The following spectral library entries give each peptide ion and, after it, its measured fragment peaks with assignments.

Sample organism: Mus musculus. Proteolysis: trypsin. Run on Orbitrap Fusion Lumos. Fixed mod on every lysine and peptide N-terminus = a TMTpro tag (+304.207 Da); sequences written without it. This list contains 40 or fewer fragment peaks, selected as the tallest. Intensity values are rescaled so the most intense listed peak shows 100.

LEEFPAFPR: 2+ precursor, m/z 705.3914
[
* {110.071, 35}
* {120.080, 31} "F immonium"
* {136.075, 13}
* {175.118, 50} "y1"
* {230.169, 49}
* {232.176, 16}
* {244.128, 31}
* {255.144, 25} "y2-NH3"
* {272.171, 16} "y2"
* {305.214, 54} "intact tag"
* {319.193, 54}
* {323.224, 19}
* {379.690, 32}
* {388.287, 16}
* {390.267, 23}
* {390.302, 16} "a1"
* {418.297, 33} "b1"
* {424.285, 15}
* {451.318, 73}
* {452.281, 37}
* {453.223, 19}
* {539.313, 49}
* {587.327, 17} "y5"
* {604.364, 19}
* {619.373, 21}
* {661.455, 69}
* {662.395, 12}
* {676.379, 30} "b3"
* {695.439, 15}
* {734.396, 47} "y6"
* {749.449, 36}
* {823.448, 36} "b4"
* {847.481, 17}
* {863.434, 19} "y7"
* {871.588, 23}
* {991.539, 26} "b6"
* {992.505, 31}
* {1180.611, 18}
* {1248.632, 38}
* {1249.631, 100}
]
Probability: 99%

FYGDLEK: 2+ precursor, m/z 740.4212
[
* {173.149, 2}
* {179.169, 3}
* {230.170, 31}
* {232.176, 6}
* {233.179, 17}
* {248.193, 3}
* {305.213, 30} "intact tag"
* {336.118, 2} "int(YGD)"
* {388.287, 9}
* {424.287, 24} "a1"
* {451.319, 56} "y1"
* {452.282, 71} "b1"
* {562.351, 3} "y2-H2O"
* {580.361, 26} "y2"
* {587.349, 10} "a2"
* {615.344, 27} "b2"
* {672.366, 9} "b3"
* {693.444, 57} "y3"
* {724.349, 3}
* {787.392, 81} "b4"
* {799.392, 2}
* {808.471, 10} "y4"
* {865.492, 34} "y5"
* {871.424, 3}
* {873.438, 3}
* {900.476, 22} "b5"
* {1001.522, 5} "a6"
* {1028.554, 40} "y6"
* {1029.526, 40} "b6"
* {1047.530, 9}
* {1093.541, 2}
* {1175.621, 17}
* {1232.647, 3}
* {1247.657, 8}
* {1250.666, 16}
* {1300.679, 2}
* {1301.678, 9}
* {1318.693, 46}
* {1319.692, 100}
* {1461.820, 8}
]
Probability: 99%